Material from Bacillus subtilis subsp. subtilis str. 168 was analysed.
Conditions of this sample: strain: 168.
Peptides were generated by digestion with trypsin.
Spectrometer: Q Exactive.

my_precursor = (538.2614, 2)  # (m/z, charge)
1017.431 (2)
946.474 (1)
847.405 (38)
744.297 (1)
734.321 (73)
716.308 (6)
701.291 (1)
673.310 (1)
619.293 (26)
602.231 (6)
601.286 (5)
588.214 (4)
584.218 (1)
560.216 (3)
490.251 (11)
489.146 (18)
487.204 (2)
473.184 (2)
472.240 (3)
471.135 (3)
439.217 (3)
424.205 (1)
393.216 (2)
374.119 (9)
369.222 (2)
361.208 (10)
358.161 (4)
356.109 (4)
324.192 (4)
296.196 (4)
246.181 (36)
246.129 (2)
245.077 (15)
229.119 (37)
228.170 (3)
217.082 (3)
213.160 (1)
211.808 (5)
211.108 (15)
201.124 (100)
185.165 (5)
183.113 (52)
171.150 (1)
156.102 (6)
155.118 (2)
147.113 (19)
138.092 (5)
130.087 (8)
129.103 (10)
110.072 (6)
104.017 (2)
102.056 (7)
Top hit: EVIDEEDVK (99%)
Chemical formula: C45H74N10O20; Intensity explained: 81%; Source protein: Probable inactive metalloprotease YmfF (ymfF, O31764); Position in protein: 247-255; Species: Bacillus subtilis; Residues whose order the peaks leave open: none
What each peak is: 102.056 -> a1; 129.103 -> y1-H2O; 130.087 -> y1-NH3; 147.113 -> y1; 185.165 -> internal VI-CO; 201.124 -> a2; 211.108 -> b2-H2O; 213.160 -> internal VI; 217.082 -> internal DE-CO; 228.170 -> y2-H2O; 229.119 -> b2; 245.077 -> internal DE; 246.181 -> y2; 324.192 -> b3-H2O; 356.109 -> internal DEE-H2O; 358.161 -> internal IDE; 361.208 -> y3; 374.119 -> internal DEE; 424.205 -> y7(2+); 439.217 -> b4-H2O; 472.240 -> y4-H2O; 473.184 -> internal EEDV; 487.204 -> internal IDEE; 489.146 -> internal DEED; 490.251 -> y4; 601.286 -> y5-H2O; 619.293 -> y5; 716.308 -> y6-H2O; 734.321 -> y6; 847.405 -> y7; 946.474 -> y8